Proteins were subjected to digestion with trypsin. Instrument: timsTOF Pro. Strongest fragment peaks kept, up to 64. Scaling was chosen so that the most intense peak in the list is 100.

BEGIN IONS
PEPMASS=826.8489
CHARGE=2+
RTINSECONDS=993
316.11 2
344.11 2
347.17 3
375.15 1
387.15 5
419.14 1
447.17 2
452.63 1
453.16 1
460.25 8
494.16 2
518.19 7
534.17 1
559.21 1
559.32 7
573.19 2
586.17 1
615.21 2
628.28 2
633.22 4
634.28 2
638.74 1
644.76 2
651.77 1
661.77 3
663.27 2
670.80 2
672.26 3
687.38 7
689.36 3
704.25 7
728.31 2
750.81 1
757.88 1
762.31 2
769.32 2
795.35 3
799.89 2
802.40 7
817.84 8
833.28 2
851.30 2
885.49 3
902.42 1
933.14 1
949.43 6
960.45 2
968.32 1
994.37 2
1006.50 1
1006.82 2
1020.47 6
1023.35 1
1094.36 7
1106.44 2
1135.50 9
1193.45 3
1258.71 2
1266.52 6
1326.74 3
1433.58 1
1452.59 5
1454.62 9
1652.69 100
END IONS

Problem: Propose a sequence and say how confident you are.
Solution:
1. AEDAMDAM(+15.99)DGAVLDGR, 99%

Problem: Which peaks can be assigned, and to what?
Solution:
- y3 +DGR, 347.17
- y4 +L, 460.25
- y5 +V, 559.32
- y7 +GA, 687.38
- y8 +D, 802.40
- y9 +M(+15.99), 949.43
- y10 +A, 1020.47
- y11 +D, 1135.50
- y14 +DAM, 1452.59
- b3 +AED, 316.11
- b4 +A, 387.15
- b5 +M, 518.19
- b6 +D, 633.22
- b7 +A, 704.25
- b8 +M(+15.99), 851.30
- b10 +DG, 1023.35
- b11 +A, 1094.36
- b12 +V, 1193.45
- b6-18, 615.21
- b8-18, 833.28
- p-18^2, 817.84
- p, 1652.69